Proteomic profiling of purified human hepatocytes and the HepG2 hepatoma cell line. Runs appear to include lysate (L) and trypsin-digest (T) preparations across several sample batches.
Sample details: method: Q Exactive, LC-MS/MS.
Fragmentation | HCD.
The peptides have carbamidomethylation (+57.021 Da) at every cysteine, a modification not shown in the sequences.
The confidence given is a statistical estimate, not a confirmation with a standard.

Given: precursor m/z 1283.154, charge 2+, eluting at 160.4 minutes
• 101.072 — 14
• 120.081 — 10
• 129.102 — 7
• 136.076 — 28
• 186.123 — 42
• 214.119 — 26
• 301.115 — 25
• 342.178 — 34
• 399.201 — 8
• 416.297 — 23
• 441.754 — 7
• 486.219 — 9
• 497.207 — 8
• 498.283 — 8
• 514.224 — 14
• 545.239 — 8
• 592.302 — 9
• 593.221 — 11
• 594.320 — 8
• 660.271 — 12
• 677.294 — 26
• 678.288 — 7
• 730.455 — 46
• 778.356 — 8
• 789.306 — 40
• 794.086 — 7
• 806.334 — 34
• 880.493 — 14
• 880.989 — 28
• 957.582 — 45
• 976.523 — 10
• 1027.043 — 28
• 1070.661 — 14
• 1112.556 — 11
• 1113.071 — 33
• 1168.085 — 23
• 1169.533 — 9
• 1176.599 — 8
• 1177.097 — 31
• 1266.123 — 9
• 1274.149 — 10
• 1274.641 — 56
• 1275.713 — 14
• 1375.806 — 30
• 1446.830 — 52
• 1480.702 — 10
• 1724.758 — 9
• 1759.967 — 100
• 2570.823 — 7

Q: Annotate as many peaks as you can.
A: 101.072 Q immonium, 120.081 F immonium, 129.102 y1-H2O, 136.076 Y immonium, 186.123 a2, 214.119 b2, 301.115 internal-QGD, 342.178 b3, 399.201 b4, 416.297 y3, 486.219 internal-PTDAT, 497.207 b5-NH3, 514.224 b5, 660.271 b6-NH3, 677.294 b6, 730.455 y6, 789.306 b7-NH3, 806.334 b7, 880.493 y16++, 880.989 y16++ iso1, 957.582 y8, 1070.661 y9, 1112.556 y20++, 1168.085 y21-NH3++, 1176.599 y21++, 1274.149 prec-H2O++, 1274.641 prec-NH3++, 1375.806 y12, 1446.830 y13, 1759.967 y16

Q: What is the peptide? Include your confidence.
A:
1. NVQGDYEPTDATGFININSLRLK (prob. 99%)

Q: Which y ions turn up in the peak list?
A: y3, y6, y8, y9, y12, y13, y16, y20 and y21.